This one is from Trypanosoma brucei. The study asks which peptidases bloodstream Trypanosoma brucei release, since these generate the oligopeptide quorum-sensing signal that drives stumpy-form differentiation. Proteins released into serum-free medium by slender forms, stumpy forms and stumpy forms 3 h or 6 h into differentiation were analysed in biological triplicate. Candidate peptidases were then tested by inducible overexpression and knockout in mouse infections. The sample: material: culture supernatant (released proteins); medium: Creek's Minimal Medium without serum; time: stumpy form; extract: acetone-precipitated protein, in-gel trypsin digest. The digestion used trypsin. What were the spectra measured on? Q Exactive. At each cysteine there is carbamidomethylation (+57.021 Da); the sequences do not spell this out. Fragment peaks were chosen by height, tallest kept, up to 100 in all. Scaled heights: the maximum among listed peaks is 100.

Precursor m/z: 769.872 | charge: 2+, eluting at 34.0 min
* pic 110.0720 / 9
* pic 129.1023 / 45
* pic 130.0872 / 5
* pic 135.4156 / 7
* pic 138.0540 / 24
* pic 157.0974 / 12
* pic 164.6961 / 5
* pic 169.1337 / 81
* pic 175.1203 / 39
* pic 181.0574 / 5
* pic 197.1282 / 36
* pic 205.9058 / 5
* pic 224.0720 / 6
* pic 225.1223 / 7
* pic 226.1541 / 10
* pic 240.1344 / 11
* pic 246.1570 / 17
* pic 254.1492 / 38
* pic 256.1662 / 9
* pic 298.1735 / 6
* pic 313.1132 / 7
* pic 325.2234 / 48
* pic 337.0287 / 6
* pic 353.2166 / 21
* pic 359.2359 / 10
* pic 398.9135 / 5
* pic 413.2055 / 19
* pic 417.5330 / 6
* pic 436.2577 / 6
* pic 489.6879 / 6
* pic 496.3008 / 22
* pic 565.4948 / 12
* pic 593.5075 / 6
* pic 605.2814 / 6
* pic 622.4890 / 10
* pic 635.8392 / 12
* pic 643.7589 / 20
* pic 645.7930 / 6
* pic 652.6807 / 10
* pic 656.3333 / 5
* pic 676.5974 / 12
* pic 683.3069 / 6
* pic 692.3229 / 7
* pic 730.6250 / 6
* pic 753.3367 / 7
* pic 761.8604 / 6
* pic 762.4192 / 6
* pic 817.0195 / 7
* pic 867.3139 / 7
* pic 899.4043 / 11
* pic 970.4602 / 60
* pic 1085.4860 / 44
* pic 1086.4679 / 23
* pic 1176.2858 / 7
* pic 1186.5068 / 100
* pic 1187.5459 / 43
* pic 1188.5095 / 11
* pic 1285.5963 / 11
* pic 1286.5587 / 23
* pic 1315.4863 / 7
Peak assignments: 110.0720 -> imm(H) | 129.1023 -> a1 | 157.0974 -> b1 | 169.1337 -> internal PV-28 | 175.1203 -> y1 | 197.1282 -> internal PV | 226.1541 -> a2 | 246.1570 -> y2 | 254.1492 -> b2 | 325.2234 -> a3 | 353.2166 -> b3 | 359.2359 -> y3 | 413.2055 -> internal PVTD | 436.2577 -> b4-18 | 496.3008 -> y4 | 656.3333 -> y5 | 683.3069 -> y12-17^2 | 753.3367 -> y6-17 | 899.4043 -> y7 | 970.4602 -> y8 | 1085.4860 -> y9 | 1186.5068 -> y10 | 1285.5963 -> y11
Possible peptides: {"(+27.99)-KPVTDAENCHLAR": 0.45, "K(+27.99)PVTDAENCHLAR": 0.15}
The fragments leave the site open.
Precursor neutral mass: 1537.729 Da